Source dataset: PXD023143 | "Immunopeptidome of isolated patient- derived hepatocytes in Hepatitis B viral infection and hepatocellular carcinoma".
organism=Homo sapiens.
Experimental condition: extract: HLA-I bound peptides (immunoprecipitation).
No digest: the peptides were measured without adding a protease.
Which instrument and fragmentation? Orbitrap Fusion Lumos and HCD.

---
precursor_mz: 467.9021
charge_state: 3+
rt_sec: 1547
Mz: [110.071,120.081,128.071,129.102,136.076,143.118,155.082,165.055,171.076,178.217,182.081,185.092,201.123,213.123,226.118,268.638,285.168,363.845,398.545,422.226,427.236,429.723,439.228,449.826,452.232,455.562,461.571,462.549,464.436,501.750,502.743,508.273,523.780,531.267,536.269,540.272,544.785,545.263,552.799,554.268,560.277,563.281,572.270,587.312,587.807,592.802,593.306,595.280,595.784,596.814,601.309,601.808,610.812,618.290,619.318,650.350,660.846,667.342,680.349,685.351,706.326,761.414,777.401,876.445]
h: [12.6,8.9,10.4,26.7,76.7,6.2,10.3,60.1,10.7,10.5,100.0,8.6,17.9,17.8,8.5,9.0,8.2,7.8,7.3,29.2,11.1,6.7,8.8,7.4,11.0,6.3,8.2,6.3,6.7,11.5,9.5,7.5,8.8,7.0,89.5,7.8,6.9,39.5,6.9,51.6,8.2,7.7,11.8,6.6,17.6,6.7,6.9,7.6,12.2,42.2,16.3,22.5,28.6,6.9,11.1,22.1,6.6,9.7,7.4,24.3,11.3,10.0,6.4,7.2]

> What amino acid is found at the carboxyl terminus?
Tyrosine, symbol Y.

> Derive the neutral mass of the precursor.
1400.684 Da, i.e. (m/z − 1.00728) × 3.

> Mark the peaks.
imm H (110.071), imm Y (136.076), y1 (182.081), int SL (201.123), b4 2+ (268.638), b2 (285.168), b3 (422.226), b7-H2O 2+ (429.723), b9-H2O 2+ (501.750), a4 (508.273), b4 (536.269), b10-H2O 2+ (545.263), b10 2+ (554.268), int PKDGSS (572.270), b11-H2O 2+ (601.808), b11 2+ (610.812), b6 (761.414), b7 (876.445)

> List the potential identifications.
RQHNPKDGSSLY
Est. probability: 99%
Also possible: none found

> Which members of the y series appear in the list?
y1.